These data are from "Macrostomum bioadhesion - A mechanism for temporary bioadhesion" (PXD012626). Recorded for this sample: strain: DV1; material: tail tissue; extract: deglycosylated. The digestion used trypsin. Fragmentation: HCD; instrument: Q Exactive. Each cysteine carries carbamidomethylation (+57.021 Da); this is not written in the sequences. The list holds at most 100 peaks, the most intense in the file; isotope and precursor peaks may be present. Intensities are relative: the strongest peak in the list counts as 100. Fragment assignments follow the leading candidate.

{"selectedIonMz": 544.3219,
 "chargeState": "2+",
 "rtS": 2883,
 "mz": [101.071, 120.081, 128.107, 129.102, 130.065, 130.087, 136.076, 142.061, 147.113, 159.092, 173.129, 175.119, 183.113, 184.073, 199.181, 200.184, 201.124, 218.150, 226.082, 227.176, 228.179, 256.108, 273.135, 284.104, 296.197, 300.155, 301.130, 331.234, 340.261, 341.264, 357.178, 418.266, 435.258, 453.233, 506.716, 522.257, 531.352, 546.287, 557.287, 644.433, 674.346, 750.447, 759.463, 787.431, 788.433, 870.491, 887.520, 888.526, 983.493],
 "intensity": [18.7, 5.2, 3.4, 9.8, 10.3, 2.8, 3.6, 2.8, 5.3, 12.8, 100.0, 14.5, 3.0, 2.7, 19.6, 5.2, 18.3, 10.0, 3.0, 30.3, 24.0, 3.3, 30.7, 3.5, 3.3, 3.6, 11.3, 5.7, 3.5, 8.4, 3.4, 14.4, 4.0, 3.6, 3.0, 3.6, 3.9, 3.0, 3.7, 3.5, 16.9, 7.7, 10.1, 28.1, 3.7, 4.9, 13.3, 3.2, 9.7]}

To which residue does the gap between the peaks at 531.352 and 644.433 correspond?
The interval measures 113.081 and matches leucine or isoleucine (L/I), residue mass 113.084.

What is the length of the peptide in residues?
The peptide is 10 residues long.

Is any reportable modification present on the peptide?
No.

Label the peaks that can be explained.
y1 +K at 147.113; y2 +A at 218.150; y3 +L at 331.234; y4 +S at 418.266; y5 +L at 531.352; y6 +L at 644.433; y7 +D at 759.463; y8 +Q at 887.520; b2 +TV at 201.124; b8 at 870.491; y1-H2O at 129.102; y1-NH3 at 130.087; y8-H2O 2+ at 435.258; b2-H2O at 183.113; a2 at 173.129; LL-CO internal at 199.181; LL internal at 227.176; QDL internal at 357.178; imm Q at 101.071; LL-CO internal isotope at 200.184; y8 isotope at 888.526

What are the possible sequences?
TVQDLLSLAK (secure)